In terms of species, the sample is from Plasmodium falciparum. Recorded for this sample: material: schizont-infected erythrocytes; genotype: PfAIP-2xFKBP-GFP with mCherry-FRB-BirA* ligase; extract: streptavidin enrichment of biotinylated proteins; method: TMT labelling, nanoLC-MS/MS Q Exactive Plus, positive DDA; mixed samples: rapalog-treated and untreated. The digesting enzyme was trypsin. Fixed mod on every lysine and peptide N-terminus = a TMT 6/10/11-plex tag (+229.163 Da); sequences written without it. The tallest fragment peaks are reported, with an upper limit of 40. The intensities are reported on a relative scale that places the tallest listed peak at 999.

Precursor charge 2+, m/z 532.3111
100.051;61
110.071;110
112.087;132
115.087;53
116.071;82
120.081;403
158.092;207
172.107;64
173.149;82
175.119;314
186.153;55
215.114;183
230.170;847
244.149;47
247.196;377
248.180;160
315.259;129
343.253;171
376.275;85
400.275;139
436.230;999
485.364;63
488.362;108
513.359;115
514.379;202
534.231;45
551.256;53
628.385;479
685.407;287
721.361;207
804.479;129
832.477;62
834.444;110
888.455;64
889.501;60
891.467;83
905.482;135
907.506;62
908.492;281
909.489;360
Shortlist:
* LGIN(+0.98)GFGR | 0.99
Formula: C45[13C]4H79N12[15N]O13
Calculated mass: 1062.6025 Da
Share of listed intensity explained: 66%
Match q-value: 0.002
Peak assignments:
mz,ion
112.087,immonium R-NH3
120.081,immonium F
158.092,y1-NH3
175.119,y1
215.114,y2-NH3
230.170,whole tag
315.259,a1
343.253,b1
400.275,b2
436.230,y4
485.364,a3
513.359,b3
534.231,y5-NH3
551.256,y5
628.385,b4
685.407,b5
721.361,y7
804.479,a6
832.477,b6
889.501,b7